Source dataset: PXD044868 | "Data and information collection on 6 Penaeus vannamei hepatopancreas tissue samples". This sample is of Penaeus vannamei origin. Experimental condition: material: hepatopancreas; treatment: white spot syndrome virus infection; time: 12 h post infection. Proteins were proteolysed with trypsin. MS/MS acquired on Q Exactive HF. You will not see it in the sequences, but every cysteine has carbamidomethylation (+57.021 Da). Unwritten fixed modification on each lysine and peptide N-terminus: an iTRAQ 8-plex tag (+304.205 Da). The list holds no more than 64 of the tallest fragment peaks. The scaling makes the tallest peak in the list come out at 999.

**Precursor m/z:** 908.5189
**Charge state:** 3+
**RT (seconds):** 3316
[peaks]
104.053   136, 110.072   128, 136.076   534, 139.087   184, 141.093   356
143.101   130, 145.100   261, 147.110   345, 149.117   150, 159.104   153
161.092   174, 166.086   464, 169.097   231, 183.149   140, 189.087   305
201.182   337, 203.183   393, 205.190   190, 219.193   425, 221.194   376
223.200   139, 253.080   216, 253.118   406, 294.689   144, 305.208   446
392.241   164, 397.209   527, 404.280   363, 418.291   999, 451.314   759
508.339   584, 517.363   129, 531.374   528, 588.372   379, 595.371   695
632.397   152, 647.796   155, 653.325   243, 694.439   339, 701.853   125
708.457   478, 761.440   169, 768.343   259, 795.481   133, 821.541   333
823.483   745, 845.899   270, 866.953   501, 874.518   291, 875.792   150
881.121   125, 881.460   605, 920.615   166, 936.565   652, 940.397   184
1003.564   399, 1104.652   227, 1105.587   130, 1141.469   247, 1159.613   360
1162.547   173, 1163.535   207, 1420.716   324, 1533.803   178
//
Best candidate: IVDEIETNSDIQAAVLISGK
Confidence: 0.99
Also possible: none
Molecular formula: C105[13C]14H203N29[15N]2O40 | Share of listed intensity explained: 28% | Backbone bonds with an ion: 14 of 19 | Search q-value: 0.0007 | Observed mass: 2722.535 Da | Order taken from the database: T7-D10, Q12-A14
Peak annotations: [(451.314, "y1"), (508.339, "y2"), (595.371, "y3"), (708.457, "y4"), (821.541, "y5"), (920.615, "y6"), (418.291, "b1"), (517.363, "b2"), (632.397, "b3"), (761.440, "b4"), (874.518, "b5"), (1003.564, "b6"), (1420.716, "b10"), (1533.803, "b11")]